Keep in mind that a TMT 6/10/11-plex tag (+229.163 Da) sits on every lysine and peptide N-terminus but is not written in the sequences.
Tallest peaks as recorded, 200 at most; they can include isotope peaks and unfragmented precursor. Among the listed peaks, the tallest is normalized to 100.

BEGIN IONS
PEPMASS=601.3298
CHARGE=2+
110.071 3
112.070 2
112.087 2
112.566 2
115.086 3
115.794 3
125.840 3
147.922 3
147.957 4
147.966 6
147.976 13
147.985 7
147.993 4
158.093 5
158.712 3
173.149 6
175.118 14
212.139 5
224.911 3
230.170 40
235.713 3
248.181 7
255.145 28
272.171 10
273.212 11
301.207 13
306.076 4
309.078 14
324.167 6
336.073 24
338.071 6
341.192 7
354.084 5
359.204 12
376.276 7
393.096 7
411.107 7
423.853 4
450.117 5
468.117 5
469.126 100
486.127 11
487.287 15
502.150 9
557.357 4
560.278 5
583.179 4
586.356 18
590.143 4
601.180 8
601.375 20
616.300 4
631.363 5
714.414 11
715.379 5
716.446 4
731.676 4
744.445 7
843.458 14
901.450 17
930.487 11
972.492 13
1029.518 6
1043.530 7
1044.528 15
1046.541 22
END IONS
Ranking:
* AWVQESPR	0.99
Calculated monoisotopic mass: 1200.6454 Da | Precursor mass error: -0.3 ppm | Intensity explained: 36% | Backbone bonds with an ion: 7 of 7 | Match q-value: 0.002 | Protein match: DNA-directed RNA polymerase subunit (POLR1A, A0A8C0MQB4) | Precursor neutral mass: 1200.645 Da | Residues whose order the peaks leave open: none
Peaks accounted for: 112.087 is Imm-R-NH3 | 158.093 is y1-NH3 | 175.118 is y1 | 230.170 is tag ion | 255.145 is y2-NH3 | 272.171 is y2 | 273.212 is a1 | 301.207 is b1 | 341.192 is y3-H2O | 359.204 is y3 | 487.287 is b2 | 586.356 is b3 | 616.300 is y5 | 714.414 is b4 | 715.379 is y6 | 843.458 is b5 | 901.450 is y7 | 930.487 is b6

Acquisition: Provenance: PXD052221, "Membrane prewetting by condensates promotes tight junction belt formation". The origin of the sample is Canis lupus familiaris. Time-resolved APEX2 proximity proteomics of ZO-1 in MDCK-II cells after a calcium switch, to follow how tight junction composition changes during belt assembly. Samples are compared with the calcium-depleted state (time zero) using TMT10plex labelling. Experimental condition: strain: MDCK-II. Proteolytic enzyme: trypsin. Mass spectrometer: Orbitrap Fusion Lumos.